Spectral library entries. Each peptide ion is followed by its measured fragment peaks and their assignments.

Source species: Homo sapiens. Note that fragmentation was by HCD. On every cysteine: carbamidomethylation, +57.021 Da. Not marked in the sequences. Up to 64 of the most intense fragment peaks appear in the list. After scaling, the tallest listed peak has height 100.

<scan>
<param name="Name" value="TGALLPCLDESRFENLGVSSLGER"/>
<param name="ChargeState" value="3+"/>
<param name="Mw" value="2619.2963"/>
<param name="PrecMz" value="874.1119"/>
<Mz>120.081 129.102 136.076 147.113 159.076 159.092 169.134 175.119 197.128 199.180 201.123 226.119 230.113 254.150 258.091 297.192 298.176 315.203 325.187 333.192 343.197 396.261 428.286 448.219 456.282 561.302 587.362 649.851 722.347 772.451 775.901 804.419 840.419 865.414 877.947 897.934 921.459 948.453 954.474 958.420 959.426 978.002 1031.548 1034.493 1035.513 1071.033 1074.014 1074.508 1083.017 1101.577 1106.482 1139.558 1164.074 1164.575 1165.561 1196.108 1219.582 1221.589 1222.593 1297.695 1298.697 1322.636 1323.639 1422.706</Mz>
<i>9.5 15.9 7.1 3.9 6.2 16.8 14.4 10.2 6.5 4.9 3.8 6.6 27.9 4.3 3.2 9.8 6.2 9.0 8.6 5.8 17.3 3.7 5.3 3.3 3.8 5.4 8.8 3.7 2.9 4.6 4.9 4.0 7.6 3.3 3.6 4.2 8.3 3.1 4.0 4.7 5.1 7.4 3.1 5.7 10.1 10.2 4.5 6.9 100.0 2.9 3.2 13.7 3.9 6.5 6.9 3.8 3.3 3.4 3.5 5.1 7.9 7.5 10.8 6.7</i>
<assignment>"Imm-F" "" "" "" "b2" "" "" "y1" "" "" "internal SL" "" "b3" "" "internal PC" "" "" "a4" "b4-18" "" "b4" "" "a5" "" "b5" "y5" "" "" "b13-17(2+)" "" "y14(2+)" "y8" "y15(2+)" "" "" "y16(2+)" "" "" "y17(2+)" "" "" "" "y10" "y18(2+)" "" "" "" "y19-17(2+)" "y19(2+)" "" "" "y20(2+)" "" "" "" "y21(2+)" "" "" "" "" "" "" "" ""</assignment>
</scan>
Conf.: 99%

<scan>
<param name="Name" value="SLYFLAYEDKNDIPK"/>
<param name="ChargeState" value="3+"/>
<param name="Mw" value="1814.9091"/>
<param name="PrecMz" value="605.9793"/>
<Mz>102.055 120.081 129.103 135.590 136.076 147.113 159.113 166.087 173.128 175.119 183.148 201.124 211.144 215.139 226.119 229.118 233.164 243.134 244.165 250.160 283.145 299.137 311.139 340.186 364.187 411.259 424.222 439.256 465.288 529.269 591.262 596.800 604.338 651.385 653.339 653.839 677.447 696.463 715.330 726.865 727.373 808.400 826.580 829.436 949.439 971.534 984.512 1121.540 1192.578 1259.564 1372.578 1500.986 1626.722 1816.608</Mz>
<i>4.0 20.8 12.3 4.7 54.7 7.3 6.4 9.8 100.0 7.0 23.9 39.7 31.8 5.8 7.2 15.7 15.5 9.6 46.6 4.4 27.8 5.1 20.0 69.7 7.2 8.9 7.6 30.3 4.8 5.0 7.5 8.5 5.8 8.5 7.9 17.5 7.1 5.4 7.7 7.0 10.1 24.6 5.2 5.5 7.7 8.1 16.2 13.9 8.0 5.8 5.9 6.0 5.4 5.6</i>
<assignment>"Imm-E" "Imm-F" "y1-18" "" "Imm-Y" "y1" "" "" "a2" "" "internal IP-28" "b2" "internal IP" "" "" "internal DI" "" "" "y2" "" "internal YF-28" "" "internal YF" "" "b3" "" "internal LYF" "" "" "" "" "y10(2+)" "" "" "y11(2+)" "" "" "" "" "y12(2+)" "y12(2+) iso1" "y13(2+)" "" "y7" "" "" "" "y9" "y10" "" "" "" "" ""</assignment>
</scan>
Conf.: 99%

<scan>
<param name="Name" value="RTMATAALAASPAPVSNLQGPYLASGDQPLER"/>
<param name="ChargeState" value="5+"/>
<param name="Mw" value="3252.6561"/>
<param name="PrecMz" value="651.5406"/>
<Mz>129.103 136.076 155.082 169.097 169.134 175.120 233.128 235.108 256.130 257.652 263.103 290.150 307.658 318.144 352.182 398.204 401.183 408.724 444.243 451.224 452.247 479.762 511.290 514.300 523.281 537.253 543.271 552.280 561.282 565.291 602.317 607.317 614.309 625.335 632.320 642.356 675.362 679.358 696.371 703.357 709.850 721.857 753.328 757.387 788.434 790.384 814.404 816.439 846.924 852.401 887.479 901.440 954.465 958.517 972.475 1027.546 1045.544 1046.568 1085.573 1086.557 1124.580 1213.652 1214.637 1402.699</Mz>
<i>9.9 11.8 9.7 8.2 8.8 14.7 14.1 19.7 5.2 9.2 10.2 11.6 11.5 16.6 27.5 10.7 9.6 37.9 51.3 7.9 7.7 19.7 8.5 79.5 12.7 8.9 8.4 9.2 9.9 8.3 9.8 10.4 9.4 15.7 27.4 34.5 16.1 8.4 8.6 100.0 12.5 8.5 22.7 19.7 9.6 16.2 41.9 50.0 11.5 13.8 22.3 80.1 11.2 16.5 58.4 7.4 23.5 17.4 15.9 11.0 9.3 14.8 10.4 8.3</i>
<assignment>"" "Imm-Y" "internal GP" "internal PA" "" "y1" "" "" "internal ASP" "y4(2+)" "" "" "b6-18(2+)" "internal GPY" "b7(2+)" "internal PVSN" "" "b8(2+)" "b9(2+)" "y8(2+)" "" "b10(2+)" "internal PVSNL" "y4" "b11(2+)" "" "b5-18" "" "b5" "" "" "b13(2+)" "b6-18" "y5-17" "b6" "y5" "a7" "" "b15-18(2+)" "b7" "" "" "" "y6" "" "" "y7" "b8" "" "" "b9" "y8" "y9-18" "b10" "y9" "b11-18" "b11" "" "" "" "b12-18" "b13" "" "y13"</assignment>
</scan>
Conf.: 99%